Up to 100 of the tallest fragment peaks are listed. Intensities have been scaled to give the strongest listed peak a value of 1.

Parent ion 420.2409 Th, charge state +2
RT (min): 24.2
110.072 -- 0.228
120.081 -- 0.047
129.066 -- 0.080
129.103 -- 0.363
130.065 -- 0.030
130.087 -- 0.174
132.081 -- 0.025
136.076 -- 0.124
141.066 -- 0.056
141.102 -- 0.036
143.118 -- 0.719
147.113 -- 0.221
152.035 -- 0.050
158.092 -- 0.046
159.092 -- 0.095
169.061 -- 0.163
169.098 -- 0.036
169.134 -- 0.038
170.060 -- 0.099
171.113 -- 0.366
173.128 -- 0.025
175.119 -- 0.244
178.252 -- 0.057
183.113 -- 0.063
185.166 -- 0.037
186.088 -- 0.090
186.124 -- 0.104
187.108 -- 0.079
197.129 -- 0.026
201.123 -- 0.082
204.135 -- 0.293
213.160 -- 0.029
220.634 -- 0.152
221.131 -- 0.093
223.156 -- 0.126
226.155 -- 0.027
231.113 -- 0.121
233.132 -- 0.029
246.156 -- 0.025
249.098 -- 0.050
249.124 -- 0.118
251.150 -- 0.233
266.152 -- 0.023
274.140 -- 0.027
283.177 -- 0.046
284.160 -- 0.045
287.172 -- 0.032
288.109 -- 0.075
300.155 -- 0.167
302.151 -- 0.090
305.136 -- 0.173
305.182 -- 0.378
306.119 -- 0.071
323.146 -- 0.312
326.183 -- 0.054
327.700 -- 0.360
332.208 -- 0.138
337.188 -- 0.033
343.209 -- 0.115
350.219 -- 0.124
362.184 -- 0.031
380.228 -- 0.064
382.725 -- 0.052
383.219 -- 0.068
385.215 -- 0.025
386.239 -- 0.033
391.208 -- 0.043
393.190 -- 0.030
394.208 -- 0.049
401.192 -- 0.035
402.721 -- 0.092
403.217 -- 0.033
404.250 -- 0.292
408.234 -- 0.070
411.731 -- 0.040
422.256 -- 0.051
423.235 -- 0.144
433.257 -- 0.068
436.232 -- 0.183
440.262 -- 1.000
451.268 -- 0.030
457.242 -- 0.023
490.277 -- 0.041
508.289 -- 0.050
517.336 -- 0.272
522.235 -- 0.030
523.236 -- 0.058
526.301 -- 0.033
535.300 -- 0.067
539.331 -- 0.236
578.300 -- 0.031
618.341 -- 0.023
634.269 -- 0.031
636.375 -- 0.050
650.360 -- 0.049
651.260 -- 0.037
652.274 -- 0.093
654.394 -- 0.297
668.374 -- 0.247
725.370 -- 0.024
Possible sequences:
- GQHLVTGK (high)
Modified residues: none; Monoisotopic mass: 838.4661 Da; Error: +1.4 ppm; Matched intensity: 40%; Cleavages seen: 6 of 7; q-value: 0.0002; Precursor neutral mass: 838.467 Da; Peptide ends: one end was not made by the enzyme; Order not fixed by the main ion series: G1-Q2
Ions assigned:
305.182 → y3
129.103 → y1-H2O
327.700 → y6++
323.146 → b3
654.394 → y6
204.135 → y2
404.250 → y4
517.336 → y5
110.072 → H immonium
147.113 → y1
436.232 → b4
130.087 → y1-NH3
305.136 → b3-H2O
169.061 → b2-NH3
350.219 → int HLV
186.124 → y2-H2O
186.088 → b2
187.108 → y2-NH3
306.119 → b3-NH3
408.234 → a4
383.219 → y7-NH3++
535.300 → b5
382.725 → y7-H2O++
158.092 → a2
411.731 → precursor-NH3++
386.239 → y4-H2O
287.172 → y3-H2O
451.268 → int HLVT
618.341 → b6-H2O

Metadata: This sample is of Moorella thermoacetica ATCC 39073 origin. Experimental condition: strain: ATCC 39073. Digestion: trypsin. Setup: Orbitrap Fusion Lumos, HCD.